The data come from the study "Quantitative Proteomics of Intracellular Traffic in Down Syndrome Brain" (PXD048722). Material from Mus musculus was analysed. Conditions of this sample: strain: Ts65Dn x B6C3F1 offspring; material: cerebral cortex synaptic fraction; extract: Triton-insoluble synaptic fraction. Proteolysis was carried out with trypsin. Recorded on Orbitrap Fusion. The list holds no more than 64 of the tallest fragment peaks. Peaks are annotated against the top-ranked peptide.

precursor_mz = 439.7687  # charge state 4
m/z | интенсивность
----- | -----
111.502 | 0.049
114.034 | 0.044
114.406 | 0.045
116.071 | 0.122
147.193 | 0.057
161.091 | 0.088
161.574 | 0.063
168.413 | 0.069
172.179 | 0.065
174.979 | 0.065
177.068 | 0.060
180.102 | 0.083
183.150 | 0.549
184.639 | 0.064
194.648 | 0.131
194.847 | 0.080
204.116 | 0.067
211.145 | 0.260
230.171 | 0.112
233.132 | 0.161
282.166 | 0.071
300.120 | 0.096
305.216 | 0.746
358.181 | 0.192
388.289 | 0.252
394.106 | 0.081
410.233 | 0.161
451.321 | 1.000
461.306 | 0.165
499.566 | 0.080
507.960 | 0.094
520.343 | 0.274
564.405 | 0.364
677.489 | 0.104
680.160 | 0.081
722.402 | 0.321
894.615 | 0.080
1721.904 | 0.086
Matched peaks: 451.321 is y1+, 564.405 is y2+, 677.489 is y3+, 520.343 is b2+, 722.402 is b4+, 410.233 is b5++, 300.120 is internal SDP, 358.181 is internal PIM[+15.9949], 305.216 is cleaved tag
Best hit: SK[+304.2071]SDPIM[+15.9949]LLK[+304.2071]
Conf.: 0.99
Not ruled out: none close
Modified residues: a TMTpro tag on K2, oxidation on M7 and a TMTpro tag on K10
Molecular formula: C66[13C]14H140N14[15N]4O22S
Monoisotopic mass: 1755.0461 Da
Precursor mass error: -0.3 ppm
Intensity explained: 50%
Bond coverage: 6 of 9
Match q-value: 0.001
Organism: Mus musculus
Measured neutral mass: 1755.046 Da
Order taken from the database: S1-K2, S3-D4, I6-M7